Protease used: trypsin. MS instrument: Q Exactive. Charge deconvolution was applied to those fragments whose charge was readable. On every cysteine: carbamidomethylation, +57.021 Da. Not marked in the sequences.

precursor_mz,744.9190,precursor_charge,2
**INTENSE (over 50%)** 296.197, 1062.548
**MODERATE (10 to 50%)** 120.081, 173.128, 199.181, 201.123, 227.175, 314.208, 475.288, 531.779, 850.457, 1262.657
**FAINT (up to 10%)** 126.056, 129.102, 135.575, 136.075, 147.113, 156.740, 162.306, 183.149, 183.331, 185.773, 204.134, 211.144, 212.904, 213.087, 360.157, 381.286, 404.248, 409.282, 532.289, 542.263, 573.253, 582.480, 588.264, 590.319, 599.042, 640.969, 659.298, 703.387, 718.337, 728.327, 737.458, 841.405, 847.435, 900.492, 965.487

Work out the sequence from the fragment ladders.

The precursor m/z of 744.9190 at charge 2+ translates to a neutral mass of 1487.823 Da.

y fragments, read from the C-terminus, starting with one water and one proton (19.018):
y1 147.113: +128.095 = K
y2 204.134: +57.021 = G
y4 404.248: +200.114 = a gap that could be L/I + S, or T + V
y5 475.288: +71.040 = A
y6 590.319: +115.031 = D
y7 703.387: +113.068 = L/I
y8 850.457: +147.070 = F
y9 965.487: +115.030 = D
y10 1062.548: +97.061 = P
y12 1262.657: +200.109 = a gap that could be L/I + S, or T + V
Last y -> MH+ (whole peptide): 226.17 = tentatively L/I + L/I

From a start of one proton (1.007), the b ions read from the N-terminal end:
b2 227.175: +226.168 = tentatively L/I + L/I
b3 314.208: +87.033 = S

Given the precursor mass, the b ion at 314.208 and the y ion at 1062.548 break bonds that are 113.08 apart: L/I

Result: <226.168>SLPDFLDA<200.114>GK, incomplete where a mass is shown. L stands for leucine or isoleucine, which have the same mass.

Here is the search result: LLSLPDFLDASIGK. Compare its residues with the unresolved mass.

- LL: calculated 226.168, observed 226.168
- SI: calculated 200.116, observed 200.114
Peptide mass: 1487.824 Da (calculated).

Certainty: firm
Peak labels:
1062.548 → y10
296.197 → b3-H2O
314.208 → b3
199.181 → a2
227.175 → b2
1262.657 → y12
201.123 → internal LS
531.779 → y10^2+
120.081 → Imm-F
475.288 → y5
850.457 → y8
173.128 → internal LS-CO
213.087 → internal PD
965.487 → y9
404.248 → y4
409.282 → b4-H2O
703.387 → y7
204.134 → y2
129.102 → y1-H2O
183.149 → internal LP-CO
360.157 → internal PDF
590.319 → y6
211.144 → internal LP
588.264 → internal PDFLD
147.113 → y1